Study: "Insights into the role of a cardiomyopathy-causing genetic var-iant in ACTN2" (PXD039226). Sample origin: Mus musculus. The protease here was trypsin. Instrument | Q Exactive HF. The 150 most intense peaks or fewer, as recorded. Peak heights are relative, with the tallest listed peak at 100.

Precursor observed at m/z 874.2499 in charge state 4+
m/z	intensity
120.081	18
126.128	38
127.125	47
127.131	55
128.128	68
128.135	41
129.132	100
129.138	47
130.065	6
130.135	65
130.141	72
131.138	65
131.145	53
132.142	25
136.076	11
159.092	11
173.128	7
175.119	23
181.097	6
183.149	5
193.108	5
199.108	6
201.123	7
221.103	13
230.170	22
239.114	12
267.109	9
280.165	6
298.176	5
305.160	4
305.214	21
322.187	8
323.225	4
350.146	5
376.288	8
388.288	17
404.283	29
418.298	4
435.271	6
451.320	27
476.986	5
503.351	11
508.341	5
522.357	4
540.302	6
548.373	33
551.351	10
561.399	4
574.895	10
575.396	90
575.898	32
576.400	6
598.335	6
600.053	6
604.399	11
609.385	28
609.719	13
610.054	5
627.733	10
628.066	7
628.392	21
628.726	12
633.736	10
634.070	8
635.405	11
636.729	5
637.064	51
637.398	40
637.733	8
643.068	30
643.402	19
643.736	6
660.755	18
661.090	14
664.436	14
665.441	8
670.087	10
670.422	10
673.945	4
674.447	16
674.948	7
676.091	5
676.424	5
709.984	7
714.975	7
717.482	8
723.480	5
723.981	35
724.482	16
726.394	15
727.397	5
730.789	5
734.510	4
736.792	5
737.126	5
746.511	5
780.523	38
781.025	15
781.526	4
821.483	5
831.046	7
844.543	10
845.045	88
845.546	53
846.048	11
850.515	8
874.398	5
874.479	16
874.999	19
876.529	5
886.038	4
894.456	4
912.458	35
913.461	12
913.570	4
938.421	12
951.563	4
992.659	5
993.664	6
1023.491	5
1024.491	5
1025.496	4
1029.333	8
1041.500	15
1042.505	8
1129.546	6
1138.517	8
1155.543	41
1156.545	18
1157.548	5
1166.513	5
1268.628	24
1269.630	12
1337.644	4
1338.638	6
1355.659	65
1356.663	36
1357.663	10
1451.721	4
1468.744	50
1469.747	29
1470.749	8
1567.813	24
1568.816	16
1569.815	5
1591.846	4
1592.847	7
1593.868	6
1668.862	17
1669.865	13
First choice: (tmtpro)-VVTLK(tmtpro)PTVLEHTVISLNEGEQYLFR [0.99]
Formula: C148[13C]14H263N35[15N]4O45; Calculated monoisotopic mass: 3492.9841 Da; Error: -3.9 ppm; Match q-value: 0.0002; Protein: Titin (Ttn, A2ASS6); Organism: Mus musculus; Order taken from the database: P6-T7, G19-E20
Assignments: 129.132 = reporter ion, 575.396 = b5++, 845.045 = b10++, 130.141 = reporter ion, 128.128 = reporter ion, 1355.659 = y11, 130.135 = reporter ion, 131.138 = reporter ion, 127.131 = reporter ion, 845.546 = b10++ isotope, 131.145 = reporter ion, 1468.744 = y12, 129.138 = reporter ion, 127.125 = reporter ion, 1155.543 = y9, 128.135 = reporter ion, 780.523 = b9++, 126.128 = reporter ion, 1356.663 = y11 isotope, 723.981 = b8++, 912.458 = y7, 575.898 = b5++ isotope, 643.068 = b12+++, 404.283 = b1, 1469.747 = y12 isotope, 609.385 = b11+++, 132.142 = reporter ion, 1567.813 = y13, 1268.628 = y10, 175.119 = y1, 305.214 = cleaved tag, 643.402 = b12+++ isotope, 120.081 = imm(F), 1156.545 = y9 isotope, 1668.862 = y14, 674.447 = b7++, 1568.816 = y13 isotope, 724.482 = b8++ isotope, 781.025 = b9++ isotope, 1041.500 = y8, 726.394 = y5, 1669.865 = y14 isotope, 609.719 = b11+++ isotope, 221.103 = int. HT-H2O, 913.461 = y7 isotope, 1269.630 = y10 isotope, 239.114 = int. HT, 846.048 = b10++ 2nd isotope, 503.351 = b2, 604.399 = b3, 136.076 = imm(Y), 1357.663 = y11 2nd isotope, 267.109 = int. EH, 1470.749 = y12 2nd isotope, 322.187 = y2, 1042.505 = y8 isotope, 376.288 = a1, 717.482 = b4, 1138.517 = y9-NH3, 173.128 = int. VT-CO, 674.948 = b7++ isotope, 714.975 = b8-H2O++, 201.123 = int. VT, 576.400 = b5++ 2nd isotope, 280.165 = int. PTV-H2O, 199.108 = int. PT, 181.097 = int. PT-H2O, 435.271 = y3, 643.736 = b12+++ 2nd isotope, 1338.638 = y11-NH3, 540.302 = int. PTVLE, 598.335 = y4, 298.176 = int. PTV, 1023.491 = y8-H2O, 1024.491 = y8-H2O isotope, 746.511 = int. VTLK(tmtpro), 1157.548 = y9 2nd isotope, 676.091 = b13+++, 1569.815 = y13 2nd isotope, 727.397 = y5 isotope, 610.054 = b11+++ 2nd isotope, 676.424 = b13+++ isotope, 1451.721 = y12-NH3, 1337.644 = y11-H2O, 781.526 = b9++ 2nd isotope, 913.570 = b11++, 305.160 = y2-NH3, 1025.496 = y8-H2O 2nd isotope